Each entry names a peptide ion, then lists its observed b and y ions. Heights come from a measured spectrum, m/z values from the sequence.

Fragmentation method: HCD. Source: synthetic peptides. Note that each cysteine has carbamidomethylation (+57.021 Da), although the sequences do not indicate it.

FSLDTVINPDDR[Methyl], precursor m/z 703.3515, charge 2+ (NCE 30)
189.135 [1600] = y1
235.108 [2200] = b2
304.162 [2800] = y2
348.192 [200] = b3
372.188 [100] = y6++
463.219 [1300] = b4
516.241 [3501] = y4
564.266 [500] = b5
630.284 [5098] = y5
663.335 [600] = b6
743.368 [10000] = y6
842.437 [3799] = y7
943.484 [3601] = y8
1058.511 [4900] = y9
1171.595 [1100] = y10
1258.627 [500] = y11

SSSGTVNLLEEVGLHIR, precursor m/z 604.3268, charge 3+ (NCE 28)
175.071 [5298] = b2
175.119 [1000] = y1
288.203 [1100] = y2
298.187 [600] = y5++
319.125 [100] = b4
347.722 [900] = y6++
412.243 [400] = y7++
420.173 [300] = b5
425.262 [2200] = y3
476.764 [800] = y8++
533.306 [2200] = y9++
538.346 [1000] = y4
589.848 [1300] = y10++
595.367 [6899] = y5
633.284 [200] = b7
646.870 [4900] = y11++
694.436 [2700] = y6
696.404 [3701] = y12++
746.368 [300] = b8
746.928 [1801] = y13++
775.438 [5601] = y14++
818.954 [10000] = y15++
823.478 [3301] = y7
862.471 [900] = y16++
952.521 [5298] = y8
1065.605 [3701] = y9
1178.689 [800] = y10
1292.732 [900] = y11

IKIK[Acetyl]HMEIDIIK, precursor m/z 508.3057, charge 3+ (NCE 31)
147.113 [3601] = y1
242.186 [1000] = b2
260.197 [1600] = y2
331.721 [900] = b5++
355.270 [200] = b3
373.281 [1300] = y3
431.241 [200] = y7++
461.763 [1500] = b7++
488.308 [700] = y4
499.771 [2500] = y8++
518.305 [700] = b8++
525.376 [300] = b4
575.818 [10000] = b9++
584.823 [3301] = y9++
601.392 [1100] = y5
632.360 [2700] = b10++
641.365 [6299] = y10++
662.435 [1300] = b5
688.902 [200] = b11++
705.413 [7402] = y11++
730.435 [1801] = y6
793.475 [200] = b6
861.475 [2300] = y7
922.518 [500] = b7
998.534 [2400] = y8
1150.629 [2100] = b9
1168.639 [300] = y9
1263.713 [1100] = b10